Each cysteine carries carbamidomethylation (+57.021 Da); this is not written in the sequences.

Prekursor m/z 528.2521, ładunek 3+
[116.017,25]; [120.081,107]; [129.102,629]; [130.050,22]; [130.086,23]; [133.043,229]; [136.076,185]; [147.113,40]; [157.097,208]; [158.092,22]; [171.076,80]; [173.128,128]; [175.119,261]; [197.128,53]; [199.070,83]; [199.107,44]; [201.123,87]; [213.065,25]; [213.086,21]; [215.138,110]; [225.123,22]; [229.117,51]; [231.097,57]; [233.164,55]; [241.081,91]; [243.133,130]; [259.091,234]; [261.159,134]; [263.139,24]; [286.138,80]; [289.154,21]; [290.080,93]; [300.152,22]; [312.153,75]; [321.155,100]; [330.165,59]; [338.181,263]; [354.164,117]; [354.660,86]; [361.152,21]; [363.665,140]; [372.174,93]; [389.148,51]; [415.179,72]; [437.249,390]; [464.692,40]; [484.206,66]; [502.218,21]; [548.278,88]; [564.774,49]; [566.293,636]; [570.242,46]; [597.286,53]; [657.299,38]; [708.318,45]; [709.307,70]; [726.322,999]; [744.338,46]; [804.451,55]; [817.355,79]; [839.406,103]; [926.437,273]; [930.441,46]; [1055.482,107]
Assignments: y5 at 726.322, y4 at 566.293, a2 at 129.102, y3 at 437.249, y7 at 926.437, y2 at 338.181, y1 at 175.119, internal EE at 259.091, immonium C(cam) at 133.043, b2 at 157.097, immonium Y at 136.076, y5^2+ at 363.665, internal EL at 243.133, internal SL-CO at 173.128, internal EEL-H2O at 354.164, internal EL-CO at 215.138, y8 at 1055.482, y6 at 839.406, y2-NH3 at 321.155, internal CE at 290.080, internal EEL at 372.174, internal EE-H2O at 241.081, y4-H2O at 548.278, internal SL at 201.123, y5-H2O^2+ at 354.660, b3 at 286.138, internal LES-H2O at 312.153, b4 at 415.179, internal LES at 330.165, internal EE-CO at 231.097, internal VE at 229.117, internal CEV at 389.148, b7 at 744.338, y5-H2O at 708.318, internal VY at 263.139, y1-NH3 at 158.092, internal EL-H2O at 225.123, internal SLC at 361.152
Proposed sequence: GVEELESLCEVYR (confident)
Modified residues: only the fixed ones
Theoretical neutral mass: 1581.7345 Da
Intensity explained: 83%
Backbone bonds with an ion: 11 of 12
Protein match: Centromere protein F (CENPF, P49454)
Protein's organism: Homo sapiens
Precursor neutral mass: 1581.734 Da
Order taken from the database: G1-V2

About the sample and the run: Sample from Homo sapiens. Conditions of this sample: strain: K562; treatment: none (nuclear proteome); extract: nuclear extract, FASP digest; method: label-free, SAX fractionation; fraction: SAX pH 3. The peptides come from proteins digested with trypsin. Method used for fragmentation: HCD.